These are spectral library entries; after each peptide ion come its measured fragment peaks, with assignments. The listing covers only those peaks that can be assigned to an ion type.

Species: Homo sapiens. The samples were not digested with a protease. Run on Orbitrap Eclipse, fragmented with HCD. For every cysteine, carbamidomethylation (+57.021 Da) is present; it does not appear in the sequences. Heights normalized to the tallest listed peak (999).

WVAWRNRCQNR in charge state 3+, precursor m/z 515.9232
159.091 825 imm W
175.119 224 y1
258.160 480 a2
272.133 60 y2-NH3
286.152 112 b2
424.209 79 y6^2
493.739 67 y7-NH3^2
509.925 184 parent-H2O^3
510.250 660 parent-NH3^3
577.252 131 y4
586.778 202 y8-NH3^2
622.294 999 y9-NH3^2
630.803 197 y9^2
671.827 685 y10-NH3^2
680.342 147 y10^2
686.320 135 b10^2
686.822 170 b10^2 iso1
830.369 120 y6-NH3
Conf.: 0.99

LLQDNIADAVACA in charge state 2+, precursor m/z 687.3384
133.042 353 imm C(cam)
187.069 43 internal-AD
199.180 89 a2
227.174 68 b2
230.075 57 internal-DN
232.074 631 y2-H2O
242.148 52 internal-LQ
244.092 54 internal-QD
250.084 999 y2
258.106 62 internal-ADA
321.122 333 y3
343.160 87 internal-DNI
355.234 54 b3
357.173 99 internal-LQD
414.195 52 internal-DNIA
470.258 63 b4
567.277 103 b5-NH3
584.302 189 b5
680.361 82 b6-NH3
697.381 169 b6
751.397 50 b7-NH3
768.420 76 b7
866.428 42 b8-NH3
883.443 205 b8
937.457 125 b9-NH3
954.480 366 b9
1036.523 63 b10-NH3
1053.545 155 b10
1124.583 87 b11
Conf.: 0.99

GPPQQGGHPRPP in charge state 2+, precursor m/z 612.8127
127.085 552 a2
155.079 349 b2
213.121 212 y2
226.116 114 internal-PQ
252.134 49 b3
254.160 110 internal-PR
257.123 36 internal-QQ
363.160 47 b4-NH3
380.192 95 b4
466.276 445 y4
506.761 55 b10^2
508.249 80 b5
535.774 192 y10^2
584.304 167 y11^2
604.299 101 parent-NH3^2
604.804 120 parent-NH3^2 iso1
660.359 67 y6
717.374 357 y7
759.348 263 b8
828.418 80 y8-NH3
845.434 323 y8
956.471 72 y9-NH3
973.487 200 y9
1012.511 126 b10
1070.543 999 y10
Conf.: 0.99